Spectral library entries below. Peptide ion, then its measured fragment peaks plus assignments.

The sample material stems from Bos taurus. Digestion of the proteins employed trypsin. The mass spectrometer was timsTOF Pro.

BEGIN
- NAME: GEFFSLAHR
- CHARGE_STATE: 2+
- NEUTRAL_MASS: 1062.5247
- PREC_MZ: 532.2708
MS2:
m/z:187.078; y:14
m/z:237.126; y:17
m/z:267.151; y:55; id:internal FF-CO
m/z:289.125; y:29
m/z:295.144; y:41; id:internal FF
m/z:312.177; y:64; id:y2
m/z:334.140; y:167; id:b3
m/z:349.197; y:32
m/z:364.165; y:26; id:internal FFS-H2O
m/z:365.705; y:57; id:y6(2+)
m/z:366.183; y:20; id:y3-NH3
m/z:371.704; y:16
m/z:382.174; y:36; id:internal FFS
m/z:383.216; y:235; id:y3
m/z:384.214; y:28
m/z:410.571; y:22
m/z:419.234; y:15
m/z:419.253; y:21
m/z:420.231; y:21
m/z:421.723; y:34
m/z:430.230; y:40; id:y7-H2O(2+)
m/z:430.734; y:55
m/z:439.237; y:204; id:y7(2+)
m/z:453.208; y:23
m/z:455.213; y:15
m/z:485.746; y:15
m/z:494.751; y:38; id:y8-H2O(2+)
m/z:496.299; y:209; id:y4
m/z:501.285; y:25
m/z:502.782; y:14
m/z:503.760; y:27; id:y8(2+)
m/z:506.280; y:24
m/z:514.773; y:17
m/z:515.246; y:15
m/z:520.232; y:20
m/z:522.054; y:17
m/z:523.267; y:28; id:precursor-H2O(2+)
m/z:523.763; y:57; id:precursor-NH3(2+)
m/z:530.300; y:26
m/z:544.272; y:65
m/z:545.268; y:18
m/z:550.234; y:19; id:b5-H2O
m/z:553.139; y:20
m/z:566.300; y:18; id:y5-NH3
m/z:568.233; y:22; id:b5
m/z:575.306; y:17
m/z:583.331; y:1000; id:y5
m/z:587.288; y:15
m/z:592.325; y:35
m/z:635.305; y:22
m/z:643.337; y:54
m/z:660.358; y:18
m/z:668.363; y:17
m/z:712.399; y:16; id:y6-H2O
m/z:713.373; y:45; id:y6-NH3
m/z:730.398; y:717; id:y6
m/z:732.398; y:46
m/z:752.440; y:15
m/z:762.421; y:54
m/z:833.489; y:26
m/z:834.468; y:71
m/z:839.426; y:15
m/z:877.466; y:284; id:y7
m/z:904.494; y:18
END
ID confidence: 0.99

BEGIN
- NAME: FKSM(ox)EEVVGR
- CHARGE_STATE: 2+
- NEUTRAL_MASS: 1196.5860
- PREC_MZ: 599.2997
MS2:
m/z:276.174; y:308; id:b2
m/z:331.209; y:134; id:y3
m/z:375.163; y:164
m/z:389.178; y:107
m/z:407.197; y:161
m/z:411.256; y:201
m/z:444.678; y:167
m/z:465.690; y:104
m/z:470.427; y:197
m/z:476.215; y:184
m/z:477.154; y:114
m/z:492.259; y:151
m/z:492.273; y:211
m/z:494.238; y:221
m/z:498.247; y:110
m/z:499.782; y:171
m/z:503.703; y:161
m/z:512.242; y:134; id:b9(2+)
m/z:513.294; y:147
m/z:514.239; y:197
m/z:517.246; y:144; id:y9-NH3(2+)
m/z:525.713; y:87
m/z:525.760; y:117; id:y9(2+)
m/z:525.775; y:763
m/z:526.216; y:452
m/z:527.261; y:130
m/z:529.236; y:134
m/z:532.228; y:398
m/z:536.750; y:171
m/z:543.252; y:197
m/z:546.782; y:154
m/z:556.765; y:110
m/z:558.301; y:124
m/z:559.295; y:100
m/z:559.321; y:94; id:y5
m/z:560.323; y:124
m/z:567.306; y:1000; id:precursor-CH4SO(2+)
m/z:567.799; y:207
m/z:571.757; y:197
m/z:580.726; y:134
m/z:581.275; y:174
m/z:581.800; y:395
m/z:582.769; y:130
m/z:589.773; y:134
m/z:590.290; y:345; id:precursor-H2O(2+)
m/z:590.809; y:181
m/z:590.825; y:325
m/z:595.777; y:181
m/z:606.274; y:171
m/z:664.265; y:261
m/z:675.374; y:117
m/z:680.623; y:120
m/z:688.364; y:110; id:y6
m/z:717.395; y:117
m/z:719.267; y:288
m/z:785.409; y:117
m/z:807.295; y:117
m/z:858.439; y:345; id:y8-CH4SO
m/z:900.366; y:94
m/z:922.430; y:793; id:y8
m/z:966.472; y:161; id:b8
m/z:986.479; y:97
m/z:1012.451; y:114
m/z:1050.531; y:100; id:y9
END
ID confidence: 0.99

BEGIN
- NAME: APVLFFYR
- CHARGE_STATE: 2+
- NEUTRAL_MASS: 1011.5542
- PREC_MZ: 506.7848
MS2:
m/z:257.189; y:50
m/z:268.167; y:110; id:b3
m/z:285.182; y:54
m/z:310.212; y:44; id:internal PVL
m/z:321.160; y:31; id:y2-NH3
m/z:331.237; y:11
m/z:336.228; y:16
m/z:338.174; y:29
m/z:346.188; y:11
m/z:353.259; y:36
m/z:357.427; y:19
m/z:369.223; y:13
m/z:381.244; y:36; id:b4
m/z:408.228; y:13; id:internal LFF
m/z:416.747; y:11
m/z:428.739; y:18
m/z:429.292; y:18
m/z:457.278; y:14; id:internal PVLF
m/z:460.285; y:15
m/z:468.245; y:13
m/z:469.225; y:12
m/z:471.268; y:468; id:y7(2+)
m/z:483.295; y:12
m/z:484.282; y:10
m/z:485.250; y:226; id:y3
m/z:498.321; y:13
m/z:498.780; y:11
m/z:528.321; y:12; id:b5
m/z:529.316; y:18
m/z:553.329; y:20
m/z:604.347; y:19; id:internal PVLFF
m/z:614.353; y:107
m/z:615.284; y:35; id:y4-NH3
m/z:632.318; y:696; id:y4
m/z:632.347; y:13
m/z:647.390; y:11
m/z:727.433; y:85
m/z:729.463; y:14
m/z:745.404; y:1000; id:y5
m/z:746.036; y:12
m/z:756.411; y:17
m/z:770.423; y:11
m/z:802.445; y:13
m/z:840.522; y:31
m/z:844.470; y:786; id:y6
m/z:847.472; y:21
m/z:925.523; y:17
m/z:941.492; y:24
m/z:941.531; y:40; id:y7
END
ID confidence: 0.99

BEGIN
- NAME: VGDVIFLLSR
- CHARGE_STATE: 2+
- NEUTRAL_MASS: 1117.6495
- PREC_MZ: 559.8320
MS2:
m/z:262.154; y:41; id:y2
m/z:272.126; y:191; id:b3
m/z:319.168; y:19
m/z:343.200; y:238; id:a4
m/z:357.216; y:21
m/z:359.216; y:14
m/z:371.195; y:255; id:b4
m/z:372.193; y:22
m/z:375.236; y:151; id:y3
m/z:381.225; y:16
m/z:385.209; y:71; id:internal GDVI
m/z:413.746; y:14
m/z:419.192; y:20
m/z:433.262; y:13
m/z:438.271; y:45
m/z:439.254; y:22
m/z:443.250; y:18
m/z:449.767; y:16
m/z:456.280; y:73; id:a5
m/z:457.278; y:14
m/z:475.252; y:17
m/z:484.277; y:89; id:b5
m/z:485.295; y:32
m/z:488.320; y:245; id:y4
m/z:514.263; y:26
m/z:529.778; y:14
m/z:536.713; y:16
m/z:544.298; y:13
m/z:549.023; y:23
m/z:550.828; y:61; id:precursor-H2O(2+)
m/z:556.356; y:27
m/z:570.326; y:15
m/z:583.257; y:16
m/z:628.127; y:15
m/z:631.341; y:19; id:b6
m/z:635.388; y:1000; id:y5
m/z:637.386; y:60
m/z:669.332; y:15
m/z:682.831; y:35
m/z:690.290; y:14
m/z:691.386; y:20
m/z:705.398; y:14
m/z:707.398; y:38
m/z:716.438; y:16; id:a7
m/z:723.361; y:14
m/z:731.857; y:15
m/z:733.385; y:14
m/z:744.433; y:16; id:b7
m/z:744.448; y:25
m/z:745.432; y:18
m/z:748.473; y:954; id:y6
m/z:781.332; y:18
m/z:798.440; y:18
m/z:815.404; y:14
m/z:832.462; y:15
m/z:840.410; y:34
m/z:840.924; y:21
m/z:847.540; y:84; id:y7
m/z:848.519; y:15
m/z:897.529; y:14
m/z:962.568; y:82; id:y8
m/z:962.605; y:15
m/z:963.571; y:84; id:y8 13C
m/z:1019.584; y:192; id:y9
END
ID confidence: 0.99